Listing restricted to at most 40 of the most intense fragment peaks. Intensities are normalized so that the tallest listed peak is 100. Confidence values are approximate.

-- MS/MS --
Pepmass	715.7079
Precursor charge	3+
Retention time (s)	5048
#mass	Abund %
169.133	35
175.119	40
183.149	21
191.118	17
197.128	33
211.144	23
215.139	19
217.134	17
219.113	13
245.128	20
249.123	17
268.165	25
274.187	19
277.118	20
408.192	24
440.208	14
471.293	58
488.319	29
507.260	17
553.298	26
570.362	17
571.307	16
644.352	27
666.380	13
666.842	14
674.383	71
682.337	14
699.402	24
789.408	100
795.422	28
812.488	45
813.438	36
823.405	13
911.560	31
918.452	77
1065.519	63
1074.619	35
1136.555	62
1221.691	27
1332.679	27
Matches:
  LTVADALEPVAFEDGETIVR - 99%
Modified residues: none; Elemental formula: C95H153N23O33; Theoretical neutral mass: 2144.1001 Da; Error: +0.8 ppm; Matched intensity: 67%; Bonds covered: 11 of 19; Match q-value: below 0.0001
Identified fragments: 175.119: y1, 191.118: internal AF-CO, 197.128: b2-H2O, 215.139: b2, 219.113: internal AF, 249.123: internal FE-CO, 268.165: internal PVA, 274.187: y2, 277.118: internal FE, 471.293: y4-NH3, 488.319: y4, 553.298: b6-H2O, 571.307: b6, 666.380: b7-H2O, 666.842: y12^2, 674.383: y6, 789.408: y7, 795.422: b8-H2O, 813.438: b8, 918.452: y8, 1065.519: y9, 1136.555: y10, 1332.679: y12

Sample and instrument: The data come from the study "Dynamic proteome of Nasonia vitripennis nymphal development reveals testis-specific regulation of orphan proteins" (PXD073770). The sample derives from Nasonia vitripennis. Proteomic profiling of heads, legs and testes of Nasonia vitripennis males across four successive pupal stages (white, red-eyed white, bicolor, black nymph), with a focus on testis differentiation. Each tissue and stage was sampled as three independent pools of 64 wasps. Proteins were digested with trypsin. Measured on Q Exactive HF.